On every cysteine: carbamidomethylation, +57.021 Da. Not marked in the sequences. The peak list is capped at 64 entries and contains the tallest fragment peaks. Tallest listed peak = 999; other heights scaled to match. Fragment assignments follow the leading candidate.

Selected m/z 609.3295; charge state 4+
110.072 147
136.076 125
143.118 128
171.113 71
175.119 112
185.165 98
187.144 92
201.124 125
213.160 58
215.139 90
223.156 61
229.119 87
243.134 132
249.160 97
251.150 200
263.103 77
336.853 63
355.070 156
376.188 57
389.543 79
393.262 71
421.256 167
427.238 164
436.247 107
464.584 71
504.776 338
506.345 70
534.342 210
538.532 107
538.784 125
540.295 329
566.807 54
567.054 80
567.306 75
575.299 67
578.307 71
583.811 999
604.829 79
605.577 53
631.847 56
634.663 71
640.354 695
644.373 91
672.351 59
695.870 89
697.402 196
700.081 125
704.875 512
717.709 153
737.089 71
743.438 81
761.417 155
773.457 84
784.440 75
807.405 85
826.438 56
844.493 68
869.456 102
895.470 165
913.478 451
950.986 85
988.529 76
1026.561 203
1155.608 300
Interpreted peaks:
  110.072 immonium H
  136.076 immonium Y
  143.118 a2
  171.113 b2
  175.119 y1
  201.124 internal-LS
  215.139 internal-EL-CO
  223.156 internal-IH-CO
  243.134 internal-EL
  251.150 internal-IH
  336.853 y9^3+
  389.543 y11^3+
  393.262 a4
  421.256 b4
  427.238 y12^3+
  436.247 y8^2+
  504.776 y9^2+
  506.345 a5
  534.342 b5
  538.532 y19^4+
  538.784 y19^4+ isotope
  540.295 y10^2+
  566.807 y20^4+
  567.054 y20^4+ isotope
  567.306 y20^4+ 2nd isotope
  575.299 y11-NH3^2+
  578.307 b10^2+
  583.811 y11^2+
  604.829 precursor-H2O^4+
  640.354 y12^2+
  695.870 y13-H2O^2+
  697.402 b6
  704.875 y13^2+
  717.709 y19^3+
  761.417 y14^2+
  784.440 b7
  869.456 y16^2+
  895.470 b8-H2O
  913.478 b8
  950.986 y17^2+
  1026.561 b9
  1155.608 b10
Best hit: GLIHLYSELELSAHNAANRGLR
Confidence: confident
Modifications: none
Formula: C106H172N34O32
Theoretical neutral mass: 2433.2877 Da
Error: +0.5 ppm
Protein: Amyloid beta precursor protein binding family B member 1 (APBB1, O00213)
Protein positions: 112-133

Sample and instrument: Taxon: Homo sapiens. Proteins were proteolysed with trypsin. Fragmentation mode: HCD.